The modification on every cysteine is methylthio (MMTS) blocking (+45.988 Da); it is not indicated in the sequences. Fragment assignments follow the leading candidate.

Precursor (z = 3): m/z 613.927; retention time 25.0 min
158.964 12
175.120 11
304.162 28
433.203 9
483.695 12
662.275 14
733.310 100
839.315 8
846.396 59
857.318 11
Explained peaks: 175.120 y1, 304.162 y2, 433.203 y3, 662.275 y5, 733.310 y6, 846.396 y7, 857.318 b7, 839.315 b7-H2O
Plausible peptides:
1) M(+15.99)NHEQNSHIANDEER	0.99
Modifications: oxidation on M1
Molecular formula: C71H110N26O30S
Intensity explained: 91%
Bond coverage: 7 of 14
Protein match: U1 SNP1-associating protein 1 (USA1, Q03714)
Protein positions: 246-260
Neutral mass: 1838.759 Da

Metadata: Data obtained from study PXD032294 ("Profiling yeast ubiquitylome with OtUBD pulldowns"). The biological source of the sample is Saccharomyces cerevisiae. Sample details: material: whole cell lysate, affinity pulldown eluate; medium: YPD; time: mid-exponential phase. Protease: trypsin. Instrument of acquisition: Q Exactive.